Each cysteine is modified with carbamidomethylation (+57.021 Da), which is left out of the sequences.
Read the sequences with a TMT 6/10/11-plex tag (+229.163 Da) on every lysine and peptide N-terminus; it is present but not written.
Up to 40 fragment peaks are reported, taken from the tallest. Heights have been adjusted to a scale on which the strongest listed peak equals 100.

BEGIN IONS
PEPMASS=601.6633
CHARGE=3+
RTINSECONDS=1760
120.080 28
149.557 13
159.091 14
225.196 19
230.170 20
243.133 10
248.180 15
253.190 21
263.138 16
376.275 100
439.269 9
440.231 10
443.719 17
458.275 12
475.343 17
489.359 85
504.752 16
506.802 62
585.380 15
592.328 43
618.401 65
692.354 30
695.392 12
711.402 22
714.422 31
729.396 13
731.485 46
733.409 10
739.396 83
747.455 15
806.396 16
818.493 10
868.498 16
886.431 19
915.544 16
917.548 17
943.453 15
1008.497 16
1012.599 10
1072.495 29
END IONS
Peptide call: FGTGFM[+15.9949]GELELK
P(correct): 99%
Alternatives: none
Formula: C77[13C]8H133N15[15N]2O23S
Monoisotopic mass: 1801.9690 Da
Bonds covered: 8 of 11
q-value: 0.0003
Species: Chaetomium thermophilum
Precursor neutral mass: 1801.968 Da
Fragment assignments: imm(F) 120.080 | cleaved tag 230.170 | int EL 243.133 | y1 376.275 | y2 489.359 | b4 592.328 | y3 618.401 | a5 711.402 | y4 731.485 | b5 739.396 | b6 886.431 | y6 917.548 | b7 943.453 | b8-CH4SO 1008.497 | b8 1072.495

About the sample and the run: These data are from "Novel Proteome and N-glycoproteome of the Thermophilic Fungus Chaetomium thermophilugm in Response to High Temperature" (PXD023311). This one is from Thermochaetoides thermophila. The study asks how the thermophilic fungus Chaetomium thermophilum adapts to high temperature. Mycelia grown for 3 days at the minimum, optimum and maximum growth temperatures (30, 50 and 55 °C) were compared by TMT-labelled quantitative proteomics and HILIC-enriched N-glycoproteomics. Sample conditions: strain: CGMCC 3.17990; material: mycelium; medium: CCM medium; time: 3 days growth; temperature: 30, 50 and 55 °C mixed in one TMT set; fraction: 6. The sample was digested using trypsin. Peptides were fragmented with HCD and the spectra were recorded on Q Exactive Plus.